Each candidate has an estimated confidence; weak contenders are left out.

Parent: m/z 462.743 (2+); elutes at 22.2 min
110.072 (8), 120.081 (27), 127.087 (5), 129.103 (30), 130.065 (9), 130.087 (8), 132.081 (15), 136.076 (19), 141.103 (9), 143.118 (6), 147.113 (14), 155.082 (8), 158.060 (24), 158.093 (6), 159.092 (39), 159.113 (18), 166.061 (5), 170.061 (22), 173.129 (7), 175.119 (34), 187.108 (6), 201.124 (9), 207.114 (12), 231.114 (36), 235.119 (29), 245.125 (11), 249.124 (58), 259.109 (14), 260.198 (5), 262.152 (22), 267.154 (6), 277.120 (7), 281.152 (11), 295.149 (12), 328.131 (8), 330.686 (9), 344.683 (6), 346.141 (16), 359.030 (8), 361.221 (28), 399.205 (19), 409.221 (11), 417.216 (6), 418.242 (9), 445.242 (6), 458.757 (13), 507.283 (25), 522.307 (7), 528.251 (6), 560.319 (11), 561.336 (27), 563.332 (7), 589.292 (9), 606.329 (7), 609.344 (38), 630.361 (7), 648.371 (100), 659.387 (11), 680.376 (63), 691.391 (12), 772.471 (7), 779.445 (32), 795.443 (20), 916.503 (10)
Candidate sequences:
#1 EFSVTVSR 0.99
PTMs: none; Chemical formula: C40H65N11O14; Matched intensity: 35%; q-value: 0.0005; From protein: Cytospin-B (SPECC1, Q5M775); Protein positions: 110-117; Organism: Homo sapiens; Observed mass: 923.471 Da; Residues the ladder does not order: V4-T5
Fragment ions: 175.119 y1, 262.152 y2, 361.221 y3, 561.336 y5, 648.371 y6, 795.443 y7, 277.120 b2, 158.093 y1-NH3, 245.125 y2-NH3, 445.242 y4-NH3, 630.361 y6-H2O, 259.109 b2-H2O, 346.141 b3-H2O, 249.124 a2, 120.081 Imm-F

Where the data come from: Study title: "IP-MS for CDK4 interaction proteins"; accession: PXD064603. The sample derives from Homo sapiens. The sample: strain: HEK-293T; material: cells; genotype: Flag-CDK4 overexpression; treatment: anti-Flag immunoprecipitation; time: 48 h after transfection; extract: Flag M2-agarose pull-down, SDS-PAGE. The protein sample was treated with trypsin for digestion. Spectra were recorded on Orbitrap Fusion Lumos using HCD fragmentation.